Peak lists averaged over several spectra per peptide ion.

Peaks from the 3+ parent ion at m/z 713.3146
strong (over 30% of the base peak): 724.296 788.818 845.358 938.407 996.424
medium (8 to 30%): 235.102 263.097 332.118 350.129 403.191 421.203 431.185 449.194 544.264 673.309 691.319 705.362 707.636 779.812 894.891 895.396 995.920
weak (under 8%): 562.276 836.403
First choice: FDSVLEPGC[Carbamidomethyl]HC[Carbamidomethyl]MPWFAGK (0.98)
Mods: carbamidomethylation on C9 and carbamidomethylation on C11
Formula: C96H136N24O26S3
Theoretical neutral mass: 2136.9220 Da
Intensity explained: 95%
Backbone bonds with an ion: 9 of 17
Stretches of unproven order: P7-H10, P13-K18
Assigned peaks: 705.362: y6 | 836.403: y7 +M | 996.424: y8 +C[Carbamidomethyl] | 724.296: y12^2 | 788.818: y13^2 +E | 845.358: y14^2 +L | 894.891: y15^2 +V | 938.407: y16^2 +S | 995.920: y17^2 +D | 263.097: b2 +FD | 350.129: b3 +S | 449.194: b4 +V | 562.276: b5 +L | 691.319: b6 +E | 779.812: y13-H2O^2 | 332.118: b3-H2O | 431.185: b4-H2O | 544.264: b5-H2O | 673.309: b6-H2O | 235.102: a2 | 421.203: a4 | 895.396: y15^2 M+1

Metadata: The sample was taken from Zea mays. How were the ions fragmented? By CID.